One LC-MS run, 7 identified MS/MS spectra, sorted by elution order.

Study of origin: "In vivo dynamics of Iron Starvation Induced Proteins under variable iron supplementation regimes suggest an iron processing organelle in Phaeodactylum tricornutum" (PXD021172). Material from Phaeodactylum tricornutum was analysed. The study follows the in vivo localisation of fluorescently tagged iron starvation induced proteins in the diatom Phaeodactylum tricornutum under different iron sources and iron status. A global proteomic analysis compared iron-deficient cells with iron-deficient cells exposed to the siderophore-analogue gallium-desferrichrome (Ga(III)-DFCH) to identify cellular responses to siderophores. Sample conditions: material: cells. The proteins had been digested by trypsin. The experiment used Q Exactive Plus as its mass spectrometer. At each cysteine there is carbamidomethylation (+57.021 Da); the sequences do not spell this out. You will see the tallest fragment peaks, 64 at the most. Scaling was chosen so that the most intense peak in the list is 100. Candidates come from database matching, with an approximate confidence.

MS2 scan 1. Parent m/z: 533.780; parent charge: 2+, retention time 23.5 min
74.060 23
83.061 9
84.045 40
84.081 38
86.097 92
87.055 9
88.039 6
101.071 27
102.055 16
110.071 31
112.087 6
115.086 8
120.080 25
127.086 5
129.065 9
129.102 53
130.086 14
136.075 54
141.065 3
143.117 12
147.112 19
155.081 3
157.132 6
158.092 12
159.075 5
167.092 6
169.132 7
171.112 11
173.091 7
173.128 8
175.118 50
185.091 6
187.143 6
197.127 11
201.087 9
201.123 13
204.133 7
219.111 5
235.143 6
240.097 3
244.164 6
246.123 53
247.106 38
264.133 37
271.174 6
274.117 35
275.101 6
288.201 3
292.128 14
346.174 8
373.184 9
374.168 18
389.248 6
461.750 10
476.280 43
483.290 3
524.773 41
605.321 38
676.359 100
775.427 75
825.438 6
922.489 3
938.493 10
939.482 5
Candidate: QYVAESTLR - 99%
Intensity explained: 64% | Bonds covered: 8 of 8 | Protein match: SLC26A/SulP transporter domain-containing protein (PHATRDRAFT_45325, B7FXA6) | Observed mass: 1065.545 Da
Ions assigned:
74.060 23 imm. T
83.061 9 ?
84.045 40 imm. E-H2O
84.081 38 ?
86.097 92 imm. L/I
87.055 9 ?
88.039 6 ?
101.071 27 a1
102.055 16 imm. E
110.071 31 ?
112.087 6 imm. R-NH3
115.086 8 ?
120.080 25 ?
127.086 5 ?
129.065 9 ?
129.102 53 ?
130.086 14 ?
136.075 54 imm. Y
141.065 3 ?
143.117 12 internal-VA-CO
147.112 19 ?
155.081 3 ?
157.132 6 ?
158.092 12 y1-NH3
159.075 5 ?
167.092 6 ?
169.132 7 ?
171.112 11 internal-VA
173.091 7 internal-AE-CO
173.128 8 ?
175.118 50 y1
185.091 6 ?
187.143 6 ?
197.127 11 ?
201.087 9 internal-AE
201.123 13 ?
204.133 7 ?
219.111 5 ?
235.143 6 ?
240.097 3 ?
244.164 6 ?
246.123 53 ?
247.106 38 ?
264.133 37 a2
271.174 6 y2-NH3
274.117 35 b2-H2O
275.101 6 b2-NH3
288.201 3 y2
292.128 14 b2
346.174 8 ?
373.184 9 b3-H2O
374.168 18 b3-NH3
389.248 6 y3
461.750 10 ?
476.280 43 y4
483.290 3 ?
524.773 41 precursor-H2O^2+
605.321 38 y5
676.359 100 y6
775.427 75 y7
825.438 6 ?
922.489 3 ?
938.493 10 y8
939.482 5 ?

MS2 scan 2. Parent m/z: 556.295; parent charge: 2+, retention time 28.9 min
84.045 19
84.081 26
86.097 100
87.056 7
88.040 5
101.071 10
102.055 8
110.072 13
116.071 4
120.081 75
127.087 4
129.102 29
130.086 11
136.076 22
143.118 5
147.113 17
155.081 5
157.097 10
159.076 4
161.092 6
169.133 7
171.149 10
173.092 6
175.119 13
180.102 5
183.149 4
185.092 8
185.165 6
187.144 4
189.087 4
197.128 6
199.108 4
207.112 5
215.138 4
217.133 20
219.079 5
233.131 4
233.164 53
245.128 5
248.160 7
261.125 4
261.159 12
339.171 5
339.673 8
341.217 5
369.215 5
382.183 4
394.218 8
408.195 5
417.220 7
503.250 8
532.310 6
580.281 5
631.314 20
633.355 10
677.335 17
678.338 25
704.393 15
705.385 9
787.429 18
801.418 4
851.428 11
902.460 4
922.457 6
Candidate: FIM(ox)ATGNLTK - 99%
Intensity explained: 57% | Bonds covered: 6 of 9 | Protein match: Rab GDP dissociation inhibitor (PTTT1_LOCUS21044, A0A8J9S678) | Observed mass: 1110.575 Da
Ions assigned:
84.045 19 ?
84.081 26 imm. K-NH3
86.097 100 imm. L/I
87.056 7 imm. N
88.040 5 ?
101.071 10 ?
102.055 8 ?
110.072 13 ?
116.071 4 ?
120.081 75 imm. F
127.087 4 ?
129.102 29 y1-H2O
130.086 11 y1-NH3
136.076 22 ?
143.118 5 ?
147.113 17 y1
155.081 5 internal-AT-H2O
157.097 10 ?
159.076 4 internal-TG
161.092 6 ?
169.133 7 ?
171.149 10 ?
173.092 6 internal-AT
175.119 13 ?
180.102 5 ?
183.149 4 ?
185.092 8 ?
185.165 6 ?
187.144 4 internal-LT-CO
189.087 4 ?
197.128 6 internal-LT-H2O
199.108 4 ?
207.112 5 ?
215.138 4 internal-LT
217.133 20 ?
219.079 5 internal-M(ox)A
233.131 4 internal-IM(ox)-CO
233.164 53 a2
245.128 5 ?
248.160 7 y2
261.125 4 internal-IM(ox)
261.159 12 b2
339.171 5 ?
339.673 8 ?
341.217 5 ?
369.215 5 ?
382.183 4 ?
394.218 8 ?
408.195 5 b3
417.220 7 ?
503.250 8 ?
532.310 6 y5
580.281 5 b5
631.314 20 ?
633.355 10 y6
677.335 17 ?
678.338 25 ?
704.393 15 y7
705.385 9 ?
787.429 18 y8-CH4SO
801.418 4 ?
851.428 11 y8
902.460 4 ?
922.457 6 ?

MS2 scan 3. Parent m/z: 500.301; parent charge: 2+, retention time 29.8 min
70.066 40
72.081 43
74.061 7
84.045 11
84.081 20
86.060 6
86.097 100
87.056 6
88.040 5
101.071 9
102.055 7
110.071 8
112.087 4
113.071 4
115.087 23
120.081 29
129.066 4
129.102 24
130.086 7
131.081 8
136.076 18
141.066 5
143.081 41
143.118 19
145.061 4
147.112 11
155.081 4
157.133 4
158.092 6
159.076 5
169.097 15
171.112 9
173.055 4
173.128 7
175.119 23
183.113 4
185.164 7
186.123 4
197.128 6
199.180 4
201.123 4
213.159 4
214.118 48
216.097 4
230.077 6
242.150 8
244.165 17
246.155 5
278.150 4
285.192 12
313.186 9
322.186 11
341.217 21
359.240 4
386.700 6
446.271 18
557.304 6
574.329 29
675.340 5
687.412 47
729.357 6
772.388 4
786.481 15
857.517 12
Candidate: AAAVIQSIAR - 99%
Intensity explained: 64% | Bonds covered: 8 of 9 | Protein match: Myosin G (C6JVY9) | Observed mass: 998.587 Da
Ions assigned:
70.066 40 ?
72.081 43 imm. V
74.061 7 ?
84.045 11 imm. Q-NH3
84.081 20 ?
86.060 6 ?
86.097 100 imm. L/I
87.056 6 ?
88.040 5 ?
101.071 9 imm. Q
102.055 7 ?
110.071 8 ?
112.087 4 imm. R-NH3
113.071 4 ?
115.087 23 a2
120.081 29 ?
129.066 4 ?
129.102 24 ?
130.086 7 ?
131.081 8 ?
136.076 18 ?
141.066 5 ?
143.081 41 b2
143.118 19 internal-AV-CO
145.061 4 ?
147.112 11 ?
155.081 4 ?
157.133 4 ?
158.092 6 y1-NH3
159.076 5 ?
169.097 15 ?
171.112 9 internal-AV
173.055 4 ?
173.128 7 internal-SI-CO
175.119 23 y1
183.113 4 internal-SI-H2O
185.164 7 internal-VI-CO
186.123 4 a3
197.128 6 ?
199.180 4 ?
201.123 4 internal-SI
213.159 4 internal-VI
214.118 48 b3
216.097 4 internal-QS
230.077 6 ?
242.150 8 internal-IQ
244.165 17 ?
246.155 5 y2
278.150 4 ?
285.192 12 a4
313.186 9 b4
322.186 11 ?
341.217 21 internal-VIQ
359.240 4 y3
386.700 6 ?
446.271 18 y4
557.304 6 y5-NH3
574.329 29 y5
675.340 5 ?
687.412 47 y6
729.357 6 ?
772.388 4 ?
786.481 15 y7
857.517 12 y8

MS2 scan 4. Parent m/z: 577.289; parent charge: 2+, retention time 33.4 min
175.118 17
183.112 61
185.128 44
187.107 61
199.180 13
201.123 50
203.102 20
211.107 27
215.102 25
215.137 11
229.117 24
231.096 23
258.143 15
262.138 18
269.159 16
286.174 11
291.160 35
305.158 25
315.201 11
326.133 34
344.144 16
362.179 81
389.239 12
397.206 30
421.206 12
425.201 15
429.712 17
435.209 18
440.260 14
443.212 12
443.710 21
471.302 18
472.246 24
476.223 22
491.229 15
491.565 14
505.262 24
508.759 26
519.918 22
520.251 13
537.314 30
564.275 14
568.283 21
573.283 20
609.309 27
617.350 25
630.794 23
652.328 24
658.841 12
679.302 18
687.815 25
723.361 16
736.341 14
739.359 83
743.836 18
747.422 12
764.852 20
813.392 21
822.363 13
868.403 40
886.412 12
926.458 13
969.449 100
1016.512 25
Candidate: ALTELGSFCR - 90%
Intensity explained: 24% | Bonds covered: 4 of 9 | Protein match: DNA polymerase epsilon catalytic subunit (PHATRDRAFT_52678, B7GD85) | Observed mass: 1152.563 Da
Ions assigned:
175.118 17 y1
183.112 61 ?
185.128 44 b2
187.107 61 ?
199.180 13 ?
201.123 50 ?
203.102 20 ?
211.107 27 ?
215.102 25 ?
215.137 11 ?
229.117 24 ?
231.096 23 ?
258.143 15 internal-LGS
262.138 18 ?
269.159 16 ?
286.174 11 b3
291.160 35 ?
305.158 25 ?
315.201 11 ?
326.133 34 ?
344.144 16 ?
362.179 81 ?
389.239 12 ?
397.206 30 b4-H2O
421.206 12 ?
425.201 15 ?
429.712 17 ?
435.209 18 ?
440.260 14 ?
443.212 12 ?
443.710 21 ?
471.302 18 ?
472.246 24 ?
476.223 22 y8-H2O^2+
491.229 15 ?
491.565 14 ?
505.262 24 ?
508.759 26 ?
519.918 22 ?
520.251 13 ?
537.314 30 ?
564.275 14 ?
568.283 21 precursor-H2O^2+
573.283 20 ?
609.309 27 ?
617.350 25 ?
630.794 23 ?
652.328 24 ?
658.841 12 ?
679.302 18 ?
687.815 25 ?
723.361 16 ?
736.341 14 ?
739.359 83 y6
743.836 18 ?
747.422 12 ?
764.852 20 ?
813.392 21 ?
822.363 13 ?
868.403 40 y7
886.412 12 ?
926.458 13 ?
969.449 100 y8
1016.512 25 ?

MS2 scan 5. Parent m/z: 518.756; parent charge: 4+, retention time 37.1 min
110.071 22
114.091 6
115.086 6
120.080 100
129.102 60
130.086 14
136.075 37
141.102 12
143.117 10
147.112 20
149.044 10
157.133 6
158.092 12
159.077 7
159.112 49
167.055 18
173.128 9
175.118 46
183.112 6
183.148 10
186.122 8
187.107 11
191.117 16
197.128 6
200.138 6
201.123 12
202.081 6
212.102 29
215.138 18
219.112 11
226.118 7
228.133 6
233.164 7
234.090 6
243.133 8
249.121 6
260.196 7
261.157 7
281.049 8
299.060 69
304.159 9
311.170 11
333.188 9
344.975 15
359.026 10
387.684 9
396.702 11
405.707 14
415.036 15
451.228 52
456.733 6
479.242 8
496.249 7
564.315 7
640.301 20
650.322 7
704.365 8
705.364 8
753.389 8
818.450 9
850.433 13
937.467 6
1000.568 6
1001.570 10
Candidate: SVLDQHGGGHFSPLGSYASR - 90%
Intensity explained: 34% | Bonds covered: 8 of 19 | Protein match: glutathione gamma-glutamylcysteinyltransferase (PHATRDRAFT_50006, B7GCL1) | Observed mass: 2070.995 Da
Ions assigned:
110.071 22 imm. H
114.091 6 ?
115.086 6 ?
120.080 100 imm. F
129.102 60 ?
130.086 14 ?
136.075 37 imm. Y
141.102 12 ?
143.117 10 ?
147.112 20 ?
149.044 10 ?
157.133 6 ?
158.092 12 y1-NH3
159.077 7 ?
159.112 49 a2
167.055 18 ?
173.128 9 ?
175.118 46 y1
183.112 6 ?
183.148 10 ?
186.122 8 ?
187.107 11 b2
191.117 16 ?
197.128 6 ?
200.138 6 ?
201.123 12 ?
202.081 6 ?
212.102 29 ?
215.138 18 ?
219.112 11 ?
226.118 7 ?
228.133 6 ?
233.164 7 ?
234.090 6 ?
243.133 8 ?
249.121 6 ?
260.196 7 ?
261.157 7 ?
281.049 8 ?
299.060 69 ?
304.159 9 ?
311.170 11 ?
333.188 9 y3
344.975 15 ?
359.026 10 ?
387.684 9 ?
396.702 11 ?
405.707 14 ?
415.036 15 ?
451.228 52 ?
456.733 6 ?
479.242 8 ?
496.249 7 y4
564.315 7 ?
640.301 20 y6
650.322 7 ?
704.365 8 ?
705.364 8 ?
753.389 8 y7
818.450 9 ?
850.433 13 y8
937.467 6 y9
1000.568 6 ?
1001.570 10 ?

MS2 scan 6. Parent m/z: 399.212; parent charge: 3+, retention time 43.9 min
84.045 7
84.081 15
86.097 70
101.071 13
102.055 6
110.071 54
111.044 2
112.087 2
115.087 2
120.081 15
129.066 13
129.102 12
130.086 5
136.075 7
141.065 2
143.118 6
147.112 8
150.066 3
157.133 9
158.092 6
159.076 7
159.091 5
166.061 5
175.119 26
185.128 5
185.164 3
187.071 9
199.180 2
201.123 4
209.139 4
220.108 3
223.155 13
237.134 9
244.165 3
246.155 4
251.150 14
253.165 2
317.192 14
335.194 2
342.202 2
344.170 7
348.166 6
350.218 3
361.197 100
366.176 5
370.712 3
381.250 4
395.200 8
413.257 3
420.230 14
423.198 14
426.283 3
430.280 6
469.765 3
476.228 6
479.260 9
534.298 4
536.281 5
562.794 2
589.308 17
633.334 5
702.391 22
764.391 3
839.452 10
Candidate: AGEVHILDWR - 99%
Intensity explained: 73% | Bonds covered: 9 of 9 | Protein match: EIPR1-like beta-propeller domain-containing protein (PTTT1_LOCUS3676, A0A8J9SY59) | Observed mass: 1194.614 Da
Ions assigned:
84.045 7 imm. E-H2O
84.081 15 ?
86.097 70 imm. L/I
101.071 13 a2
102.055 6 imm. E
110.071 54 imm. H
111.044 2 ?
112.087 2 imm. R-NH3
115.087 2 ?
120.081 15 ?
129.066 13 b2
129.102 12 ?
130.086 5 ?
136.075 7 ?
141.065 2 ?
143.118 6 ?
147.112 8 ?
150.066 3 ?
157.133 9 ?
158.092 6 y1-NH3
159.076 7 internal-GE-CO
159.091 5 imm. W
166.061 5 ?
175.119 26 y1
185.128 5 ?
185.164 3 ?
187.071 9 internal-GE
199.180 2 ?
201.123 4 ?
209.139 4 internal-VH-CO
220.108 3 ?
223.155 13 internal-HI-CO
237.134 9 internal-VH
244.165 3 ?
246.155 4 ?
251.150 14 internal-HI
253.165 2 ?
317.192 14 ?
335.194 2 ?
342.202 2 internal-ILD
344.170 7 y2-NH3
348.166 6 internal-EVH-H2O
350.218 3 internal-VHI
361.197 100 y2
366.176 5 internal-EVH
370.712 3 ?
381.250 4 ?
395.200 8 ?
413.257 3 ?
420.230 14 y6^2+
423.198 14 internal-GEVH
426.283 3 ?
430.280 6 ?
469.765 3 y7^2+
476.228 6 y3
479.260 9 internal-EVHI
534.298 4 ?
536.281 5 ?
562.794 2 y9^2+
589.308 17 y4
633.334 5 ?
702.391 22 y5
764.391 3 ?
839.452 10 y6

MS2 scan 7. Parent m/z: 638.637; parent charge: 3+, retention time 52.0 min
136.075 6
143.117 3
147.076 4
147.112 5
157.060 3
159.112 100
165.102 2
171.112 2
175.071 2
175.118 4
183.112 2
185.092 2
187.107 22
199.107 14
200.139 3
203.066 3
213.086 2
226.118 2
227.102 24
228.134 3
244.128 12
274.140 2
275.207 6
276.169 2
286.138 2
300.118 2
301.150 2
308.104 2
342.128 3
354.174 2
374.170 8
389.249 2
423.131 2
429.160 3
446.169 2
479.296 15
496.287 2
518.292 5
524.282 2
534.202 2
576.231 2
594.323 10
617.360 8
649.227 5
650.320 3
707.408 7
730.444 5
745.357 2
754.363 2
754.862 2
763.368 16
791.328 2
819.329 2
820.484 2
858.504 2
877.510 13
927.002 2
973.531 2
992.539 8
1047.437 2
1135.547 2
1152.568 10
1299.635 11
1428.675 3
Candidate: SVSDPEFCDGLIDGFKK - 99%
Intensity explained: 79% | Bonds covered: 14 of 16 | Protein match: Mitochondrial phosphate carrier protein (PTTT1_LOCUS47326, A0A8J9SF90) | Observed mass: 1912.889 Da
Ions assigned:
136.075 6 ?
143.117 3 internal-GL-CO
147.076 4 ?
147.112 5 y1
157.060 3 ?
159.112 100 a2
165.102 2 ?
171.112 2 internal-GL
175.071 2 internal-SD-CO
175.118 4 ?
183.112 2 ?
185.092 2 internal-DP-CO
187.107 22 b2
199.107 14 internal-PE-CO
200.139 3 ?
203.066 3 internal-SD
213.086 2 internal-DP
226.118 2 ?
227.102 24 internal-PE
228.134 3 ?
244.128 12 ?
274.140 2 b3
275.207 6 y2
276.169 2 internal-FK
286.138 2 internal-DGL
300.118 2 internal-SDP
301.150 2 ?
308.104 2 internal-FC
342.128 3 internal-DPE
354.174 2 ?
374.170 8 internal-PEF
389.249 2 ?
423.131 2 internal-FCD
429.160 3 internal-SDPE
446.169 2 internal-CDGL
479.296 15 y4
496.287 2 ?
518.292 5 ?
524.282 2 ?
534.202 2 internal-PEFC
576.231 2 ?
594.323 10 y5
617.360 8 ?
649.227 5 internal-PEFCD
650.320 3 y11^2+
707.408 7 y6
730.444 5 ?
745.357 2 ?
754.363 2 y13-H2O^2+
754.862 2 y13-NH3^2+
763.368 16 y13^2+
791.328 2 ?
819.329 2 ?
820.484 2 y7
858.504 2 ?
877.510 13 y8
927.002 2 ?
973.531 2 ?
992.539 8 y9
1047.437 2 ?
1135.547 2 y10-NH3
1152.568 10 y10
1299.635 11 y11
1428.675 3 y12
Likely co-fragmented peptide: QVFPGAQTNDQLVETIR (3+, m/z 639.33): y1 = 175.12; b2 = 228.13; y3 = 389.25; y4 = 518.29; y5 = 617.36; y6 = 730.44; y7 = 858.50; y8 = 973.53